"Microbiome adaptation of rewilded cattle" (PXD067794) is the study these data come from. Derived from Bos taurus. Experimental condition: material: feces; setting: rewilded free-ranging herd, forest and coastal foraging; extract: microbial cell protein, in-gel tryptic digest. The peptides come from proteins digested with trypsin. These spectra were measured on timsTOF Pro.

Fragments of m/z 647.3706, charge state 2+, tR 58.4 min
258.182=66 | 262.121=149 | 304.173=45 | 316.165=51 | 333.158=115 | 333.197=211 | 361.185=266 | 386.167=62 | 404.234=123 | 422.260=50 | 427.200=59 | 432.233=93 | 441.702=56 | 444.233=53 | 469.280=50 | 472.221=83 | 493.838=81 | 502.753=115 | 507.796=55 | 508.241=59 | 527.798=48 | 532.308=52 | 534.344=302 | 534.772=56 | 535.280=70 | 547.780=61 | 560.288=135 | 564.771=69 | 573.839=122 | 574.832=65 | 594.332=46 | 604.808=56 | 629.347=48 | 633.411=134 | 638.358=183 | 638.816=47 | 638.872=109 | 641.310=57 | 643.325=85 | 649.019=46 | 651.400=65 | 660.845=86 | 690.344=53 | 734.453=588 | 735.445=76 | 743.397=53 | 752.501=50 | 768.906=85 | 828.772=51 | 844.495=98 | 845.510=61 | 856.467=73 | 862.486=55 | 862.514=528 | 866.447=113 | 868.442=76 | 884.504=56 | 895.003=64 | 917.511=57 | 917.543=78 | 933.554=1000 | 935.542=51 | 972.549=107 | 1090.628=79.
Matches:
1) FGGVAQTVLVFR: 99%
Theoretical neutral mass: 1292.7241 Da | Share of listed intensity explained: 54% | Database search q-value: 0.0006 | Peptide ends: one end was not made by the enzyme
Ion assignments: [(534.34, "y4"), (633.41, "y5"), (734.45, "y6"), (862.51, "y7"), (933.55, "y8"), (573.84, "y11²⁺"), (262.12, "b3"), (361.19, "b4"), (560.29, "b6"), (972.55, "b10"), (404.23, "y3-NH3"), (844.50, "y7-H2O"), (643.33, "b7-H2O"), (856.47, "b9-NH3"), (638.36, "parent-H2O²⁺")]